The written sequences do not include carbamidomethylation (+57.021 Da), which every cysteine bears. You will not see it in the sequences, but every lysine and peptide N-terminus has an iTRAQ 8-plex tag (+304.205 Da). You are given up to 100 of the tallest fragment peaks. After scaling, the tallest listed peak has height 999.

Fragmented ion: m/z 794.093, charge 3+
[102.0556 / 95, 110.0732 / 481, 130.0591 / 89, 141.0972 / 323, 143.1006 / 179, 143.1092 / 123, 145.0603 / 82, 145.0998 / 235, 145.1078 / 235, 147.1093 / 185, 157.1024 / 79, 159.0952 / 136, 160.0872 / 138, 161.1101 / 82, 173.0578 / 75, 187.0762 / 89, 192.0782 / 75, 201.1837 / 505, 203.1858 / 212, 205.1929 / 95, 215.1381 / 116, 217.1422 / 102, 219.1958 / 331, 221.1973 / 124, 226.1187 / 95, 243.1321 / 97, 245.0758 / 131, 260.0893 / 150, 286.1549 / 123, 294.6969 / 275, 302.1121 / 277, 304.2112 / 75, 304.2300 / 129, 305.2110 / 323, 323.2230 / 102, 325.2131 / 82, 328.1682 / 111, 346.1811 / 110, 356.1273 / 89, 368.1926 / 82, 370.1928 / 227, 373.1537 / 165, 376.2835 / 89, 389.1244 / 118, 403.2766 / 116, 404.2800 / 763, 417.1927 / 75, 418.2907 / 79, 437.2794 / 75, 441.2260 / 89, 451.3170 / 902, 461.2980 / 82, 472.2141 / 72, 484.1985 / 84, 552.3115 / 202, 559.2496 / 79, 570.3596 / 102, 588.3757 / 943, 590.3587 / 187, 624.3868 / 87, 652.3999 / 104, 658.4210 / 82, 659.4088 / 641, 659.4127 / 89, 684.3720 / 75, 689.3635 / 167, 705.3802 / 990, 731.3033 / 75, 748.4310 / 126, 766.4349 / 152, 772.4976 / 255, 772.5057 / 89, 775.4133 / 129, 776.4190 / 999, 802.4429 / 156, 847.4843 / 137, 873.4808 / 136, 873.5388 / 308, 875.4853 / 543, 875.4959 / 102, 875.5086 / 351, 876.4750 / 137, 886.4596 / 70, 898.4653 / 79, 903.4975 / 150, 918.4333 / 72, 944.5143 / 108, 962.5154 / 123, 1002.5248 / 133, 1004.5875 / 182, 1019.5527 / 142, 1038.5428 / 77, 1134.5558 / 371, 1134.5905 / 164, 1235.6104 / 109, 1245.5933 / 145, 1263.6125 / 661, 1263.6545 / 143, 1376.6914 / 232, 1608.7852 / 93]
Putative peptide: VWDAVSGDELMTLAHK
Reliability: secure, 99%
PTMs: only the fixed ones
Calculated monoisotopic mass: 2379.2718 Da
Intensity explained: 51%
Protein's organism: Mus musculus
Residues whose order the peaks leave open: none
Explained peaks: [(102.06, "E immonium"), (110.07, "H immonium"), (145.06, "int SG"), (215.14, "int TL"), (243.13, "int EL"), (245.08, "int DE"), (260.09, "int SGD"), (294.70, "y2++"), (302.11, "int WD"), (305.21, "tag ion"), (328.17, "int LMT-H2O"), (346.18, "int LMT"), (376.28, "a1+"), (404.28, "b1+"), (437.28, "y5++"), (451.32, "y1+"), (472.21, "int WDAV"), (588.38, "y2+"), (590.36, "b2+"), (659.41, "y3+"), (705.38, "b3+"), (748.43, "a4+"), (772.50, "y4+"), (776.42, "b4+"), (873.54, "y5+"), (875.50, "b5+"), (944.51, "b6-H2O+"), (962.52, "b6+"), (1004.59, "y6+"), (1019.55, "b7+"), (1134.59, "b8+"), (1235.61, "a9+"), (1245.59, "b9-H2O+"), (1263.61, "b9+"), (1376.69, "b10+"), (1608.79, "b12+")]

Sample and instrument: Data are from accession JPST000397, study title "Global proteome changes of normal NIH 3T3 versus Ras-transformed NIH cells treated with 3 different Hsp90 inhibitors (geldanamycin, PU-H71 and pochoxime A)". Species of origin: Mus musculus. Protease: trypsin. Instrument: TripleTOF 5600.